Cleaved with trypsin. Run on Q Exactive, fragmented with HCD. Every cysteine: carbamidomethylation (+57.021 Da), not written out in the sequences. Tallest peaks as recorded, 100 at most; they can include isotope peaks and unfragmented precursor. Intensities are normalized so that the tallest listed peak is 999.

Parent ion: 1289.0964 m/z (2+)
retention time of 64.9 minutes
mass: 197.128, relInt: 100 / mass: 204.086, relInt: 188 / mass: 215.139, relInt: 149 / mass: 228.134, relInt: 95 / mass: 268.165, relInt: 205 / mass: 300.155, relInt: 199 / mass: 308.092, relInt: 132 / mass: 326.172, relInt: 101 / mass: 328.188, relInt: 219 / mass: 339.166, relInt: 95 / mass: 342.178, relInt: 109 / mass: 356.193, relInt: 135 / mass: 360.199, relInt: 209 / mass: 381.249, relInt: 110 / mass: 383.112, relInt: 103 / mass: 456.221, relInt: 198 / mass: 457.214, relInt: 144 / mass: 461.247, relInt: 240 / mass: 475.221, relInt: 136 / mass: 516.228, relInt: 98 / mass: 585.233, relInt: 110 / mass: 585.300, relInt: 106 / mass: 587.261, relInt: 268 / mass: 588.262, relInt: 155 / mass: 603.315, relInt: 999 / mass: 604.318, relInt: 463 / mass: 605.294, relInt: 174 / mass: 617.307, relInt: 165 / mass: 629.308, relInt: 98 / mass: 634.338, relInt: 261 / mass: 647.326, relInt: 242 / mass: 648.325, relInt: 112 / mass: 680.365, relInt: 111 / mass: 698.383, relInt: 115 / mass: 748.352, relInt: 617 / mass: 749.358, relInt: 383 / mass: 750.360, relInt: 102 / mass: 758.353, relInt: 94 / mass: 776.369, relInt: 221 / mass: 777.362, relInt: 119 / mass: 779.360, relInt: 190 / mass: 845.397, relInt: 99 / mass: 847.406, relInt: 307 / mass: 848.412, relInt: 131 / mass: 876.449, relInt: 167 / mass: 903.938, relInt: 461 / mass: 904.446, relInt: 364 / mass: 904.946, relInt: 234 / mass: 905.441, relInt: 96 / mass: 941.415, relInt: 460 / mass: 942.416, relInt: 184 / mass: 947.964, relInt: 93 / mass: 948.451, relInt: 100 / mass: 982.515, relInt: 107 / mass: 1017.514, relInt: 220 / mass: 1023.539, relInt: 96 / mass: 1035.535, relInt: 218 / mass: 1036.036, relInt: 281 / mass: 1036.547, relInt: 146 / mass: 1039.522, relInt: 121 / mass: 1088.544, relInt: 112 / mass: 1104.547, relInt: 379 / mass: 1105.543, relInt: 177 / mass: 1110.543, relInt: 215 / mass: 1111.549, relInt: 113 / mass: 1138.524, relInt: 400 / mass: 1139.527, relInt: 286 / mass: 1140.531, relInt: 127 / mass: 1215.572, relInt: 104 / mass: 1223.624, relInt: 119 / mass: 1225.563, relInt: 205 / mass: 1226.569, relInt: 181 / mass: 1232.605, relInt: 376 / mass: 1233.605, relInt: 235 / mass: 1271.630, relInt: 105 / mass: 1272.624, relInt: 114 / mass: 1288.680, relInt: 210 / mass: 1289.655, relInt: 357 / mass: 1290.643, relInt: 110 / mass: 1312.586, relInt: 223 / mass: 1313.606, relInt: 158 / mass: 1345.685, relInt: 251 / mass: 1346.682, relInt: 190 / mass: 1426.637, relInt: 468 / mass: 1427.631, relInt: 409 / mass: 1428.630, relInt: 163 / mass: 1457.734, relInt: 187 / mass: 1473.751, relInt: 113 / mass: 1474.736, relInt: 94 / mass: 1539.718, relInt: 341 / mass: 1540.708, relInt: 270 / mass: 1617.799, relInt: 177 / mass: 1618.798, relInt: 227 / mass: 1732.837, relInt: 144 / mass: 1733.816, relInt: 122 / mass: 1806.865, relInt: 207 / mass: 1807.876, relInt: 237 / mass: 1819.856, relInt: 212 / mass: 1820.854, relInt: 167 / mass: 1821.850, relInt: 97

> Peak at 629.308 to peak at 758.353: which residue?
gap=129.045; residue=glutamate (E); residue mass=129.043

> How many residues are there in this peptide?
Residue count: 24.

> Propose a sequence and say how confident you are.
AVELDTESDGSQIQSGLAEWTGQR (90%)

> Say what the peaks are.
360.199 [y3]; 461.247 [y4]; 647.326 [y5]; 776.369 [y6]; 847.406 [y7]; 1017.514 [y9]; 1104.547 [y10]; 1232.605 [y11]; 1345.685 [y12]; 1473.751 [y13]; 1617.799 [y15]; 1732.837 [y16]; 1819.856 [y17]; 300.155 [b3]; 629.308 [b6]; 758.353 [b7]; 845.397 [b8]; 1215.572 [y11-NH3]; 648.325 [y5+i]; 848.412 [y7+i]; 1105.543 [y10+i]; 1233.605 [y11+i]; 1346.682 [y12+i]; 1618.798 [y15+i]; 1820.854 [y17+i]; 1821.850 [y17+2i]

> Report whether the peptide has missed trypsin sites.
Count: 0.

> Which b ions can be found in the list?
b3, b6, b7 and b8.